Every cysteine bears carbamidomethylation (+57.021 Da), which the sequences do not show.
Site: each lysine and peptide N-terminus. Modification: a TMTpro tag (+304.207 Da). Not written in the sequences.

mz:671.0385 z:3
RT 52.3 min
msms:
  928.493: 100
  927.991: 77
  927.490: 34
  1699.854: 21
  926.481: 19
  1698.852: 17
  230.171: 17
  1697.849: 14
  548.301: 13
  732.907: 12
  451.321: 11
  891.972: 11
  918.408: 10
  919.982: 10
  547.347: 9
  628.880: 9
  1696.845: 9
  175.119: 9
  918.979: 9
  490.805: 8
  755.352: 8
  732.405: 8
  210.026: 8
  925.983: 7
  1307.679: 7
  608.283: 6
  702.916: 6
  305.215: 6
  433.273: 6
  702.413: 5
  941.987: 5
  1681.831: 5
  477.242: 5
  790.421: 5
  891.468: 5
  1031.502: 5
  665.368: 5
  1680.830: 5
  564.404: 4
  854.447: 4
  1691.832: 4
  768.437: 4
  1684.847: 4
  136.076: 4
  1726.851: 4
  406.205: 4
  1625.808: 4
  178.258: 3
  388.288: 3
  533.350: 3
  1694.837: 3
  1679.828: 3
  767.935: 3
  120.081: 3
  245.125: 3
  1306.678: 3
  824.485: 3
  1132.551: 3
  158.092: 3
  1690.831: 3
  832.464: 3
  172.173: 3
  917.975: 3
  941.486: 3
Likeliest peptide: QDKIYFMAGSSR
ID confidence: 99%
Close rivals: none close
Modified residues: only the fixed ones; Formula: C77[13C]14H145N19[15N]4O25S; Calculated mass: 2010.0854 Da; Precursor error: +4.1 ppm; Explained intensity: 25%; Backbone bonds with an ion: 9 of 11; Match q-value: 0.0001; Protein match: Endoplasmin (Hsp90b1, P08113); Protein positions: 535-546; Protein's organism: Mus musculus; Measured neutral mass: 2010.094 Da; Residues whose order the peaks leave open: G9-S11
Annotated peaks: 120.081 [Imm-F], 136.076 [Imm-Y], 158.092 [y1-NH3], 175.119 [y1], 245.125 [y2-NH3], 305.215 [cleaved tag], 406.205 [y4], 433.273 [b1], 477.242 [y5], 490.805 [b3++], 547.347 [b4++], 548.301 [b2], 608.283 [y6], 628.880 [b5++], 702.413 [b6++], 702.916 [b6++ isotope], 732.405 [y10++], 732.907 [y10++ isotope], 755.352 [y7], 767.935 [b7++], 768.437 [b7++ isotope], 824.485 [int DKIY], 918.408 [y8], 1031.502 [y9]

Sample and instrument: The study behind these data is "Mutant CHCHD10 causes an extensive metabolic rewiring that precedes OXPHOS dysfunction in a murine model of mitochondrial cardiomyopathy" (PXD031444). This one is from Mus musculus. Conditions of this sample: material: heart. The protease used was trypsin. Spectra were acquired by HCD fragmentation; the instrument was Orbitrap Fusion Lumos.